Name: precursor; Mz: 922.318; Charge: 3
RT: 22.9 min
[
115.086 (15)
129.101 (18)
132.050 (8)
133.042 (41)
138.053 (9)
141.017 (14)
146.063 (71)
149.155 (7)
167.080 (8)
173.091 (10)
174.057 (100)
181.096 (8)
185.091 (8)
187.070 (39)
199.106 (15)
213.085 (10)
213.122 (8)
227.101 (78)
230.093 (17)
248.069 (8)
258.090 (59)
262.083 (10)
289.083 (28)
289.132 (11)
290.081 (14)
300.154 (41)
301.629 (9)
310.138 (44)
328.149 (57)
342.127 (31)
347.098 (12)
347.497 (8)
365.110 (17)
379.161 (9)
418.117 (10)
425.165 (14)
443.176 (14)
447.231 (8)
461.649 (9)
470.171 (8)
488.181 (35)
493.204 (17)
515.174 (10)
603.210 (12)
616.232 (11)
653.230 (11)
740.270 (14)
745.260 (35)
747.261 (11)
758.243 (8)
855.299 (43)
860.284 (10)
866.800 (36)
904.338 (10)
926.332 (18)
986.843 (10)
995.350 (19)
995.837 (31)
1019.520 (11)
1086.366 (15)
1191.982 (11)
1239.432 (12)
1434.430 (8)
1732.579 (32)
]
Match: (ac)-MDPETC(cam)PC(cam)PSGGSC(cam)TC(cam)ADSC(cam)KC(cam)EG
Estimated confidence: 0.99
Runners-up: -
Monoisotopic mass: 2763.9308 Da | Explained intensity: 58% | Backbone bonds with an ion: 13 of 23 | From protein: Metallothionein-3 (MT3, P25713) | Position in protein: 1-24 | Residues whose order the peaks leave open: P3-E4, P7-C8, P9-T15, C22-G24
Labelled peaks: Imm-C(cam) at 133.042, a1 at 146.063, b1 at 174.057, y2-H2O at 187.070, b2 at 289.083, int(PET-H2O) at 310.138, int(PET) at 328.149, int(DPE) at 342.127, y3-H2O at 347.098, y3 at 365.110, int(C(cam)PC(cam)) at 418.117, int(DPET) at 443.176, int(PETC(cam)) at 488.181, y4 at 493.204, b4 at 515.174, b5 at 616.232, y5 at 653.230, y6 at 740.270, int(PETC(cam)PC(cam)) at 745.260, b6-H2O at 758.243, y7 at 855.299, y16²⁺ at 866.800, y8 at 926.332, y18-NH3²⁺ at 986.843, y18²⁺ at 995.350, y9 at 1086.366, y16 at 1732.579

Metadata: Biological source: Homo sapiens. Sample conditions: material: urine; clinical group: healthy; extract: endogenous peptide fraction (ultrafiltrate); fraction: fraction 3-5; method: LC-MS/MS, Q Exactive. The fragments were produced by HCD.